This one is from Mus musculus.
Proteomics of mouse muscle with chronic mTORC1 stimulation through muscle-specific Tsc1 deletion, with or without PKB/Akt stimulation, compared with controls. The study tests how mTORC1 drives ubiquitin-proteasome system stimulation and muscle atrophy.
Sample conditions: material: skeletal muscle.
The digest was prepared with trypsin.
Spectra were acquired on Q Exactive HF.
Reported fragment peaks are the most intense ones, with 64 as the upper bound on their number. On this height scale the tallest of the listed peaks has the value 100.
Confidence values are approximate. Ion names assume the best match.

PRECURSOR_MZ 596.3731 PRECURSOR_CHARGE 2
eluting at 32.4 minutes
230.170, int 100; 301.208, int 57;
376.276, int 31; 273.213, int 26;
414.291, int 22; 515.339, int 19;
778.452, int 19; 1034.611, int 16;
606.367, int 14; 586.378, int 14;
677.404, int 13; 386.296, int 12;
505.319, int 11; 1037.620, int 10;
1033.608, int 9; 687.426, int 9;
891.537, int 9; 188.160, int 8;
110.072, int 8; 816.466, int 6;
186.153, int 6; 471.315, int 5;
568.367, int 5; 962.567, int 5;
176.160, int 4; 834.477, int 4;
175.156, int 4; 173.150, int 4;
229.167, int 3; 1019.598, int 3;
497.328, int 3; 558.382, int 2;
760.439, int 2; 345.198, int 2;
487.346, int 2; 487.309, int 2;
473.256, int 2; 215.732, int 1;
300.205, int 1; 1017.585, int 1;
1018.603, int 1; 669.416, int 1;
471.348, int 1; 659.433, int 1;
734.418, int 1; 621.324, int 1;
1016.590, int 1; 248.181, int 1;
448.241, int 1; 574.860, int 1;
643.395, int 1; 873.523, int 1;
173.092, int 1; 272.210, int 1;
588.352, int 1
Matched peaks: 376.28 -> y1; 505.32 -> y2; 677.40 -> y4; 778.45 -> y5; 891.54 -> y6; 301.21 -> b1; 414.29 -> b2; 515.34 -> b3; 687.43 -> b5; 816.47 -> b6; 487.31 -> y2-H2O; 760.44 -> y5-H2O; 873.52 -> y6-H2O; 497.33 -> b3-H2O; 669.42 -> b5-H2O; 273.21 -> a1; 386.30 -> a2; 487.35 -> a3; 659.43 -> a5; 173.09 -> int. TA; 230.17 -> whole tag
Top hit: [TMT6plex]-ALTTAEK[TMT6plex]
Match probability: 45%
Lower-ranked matches: [TMT6plex]-ATLATEK[TMT6plex] (confidence 25%); [TMT6plex]-ATLTAEK[TMT6plex] (confidence 5%); none of these (confidence 25%)
These differ by one swap of neighbours.